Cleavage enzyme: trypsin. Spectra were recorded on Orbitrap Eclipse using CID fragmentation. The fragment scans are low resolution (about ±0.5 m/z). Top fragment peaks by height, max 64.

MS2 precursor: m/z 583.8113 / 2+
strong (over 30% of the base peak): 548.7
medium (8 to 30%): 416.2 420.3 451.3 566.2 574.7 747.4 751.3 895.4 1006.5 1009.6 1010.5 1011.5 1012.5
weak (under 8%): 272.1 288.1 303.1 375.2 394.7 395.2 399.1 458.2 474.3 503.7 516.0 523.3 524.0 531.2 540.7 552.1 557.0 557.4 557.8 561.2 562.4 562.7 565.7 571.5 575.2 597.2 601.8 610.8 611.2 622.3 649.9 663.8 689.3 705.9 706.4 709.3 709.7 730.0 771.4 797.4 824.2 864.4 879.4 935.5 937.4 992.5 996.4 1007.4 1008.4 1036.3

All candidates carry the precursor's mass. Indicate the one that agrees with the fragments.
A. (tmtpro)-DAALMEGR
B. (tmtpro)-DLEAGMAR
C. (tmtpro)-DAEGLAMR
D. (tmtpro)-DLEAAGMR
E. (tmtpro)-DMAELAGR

(tmtpro)-DMAELAGR, candidate E.

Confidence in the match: near certain, 99%
Peak labels: y3+ at 303.1; y4+ at 416.2; b1+ at 420.3; a2+ at 523.3; prec-H2O++ at 574.7; b3+ at 622.3; y7+ at 747.4; b4+ at 751.3; b5+ at 864.4; b6+ at 935.5; b7+ at 992.5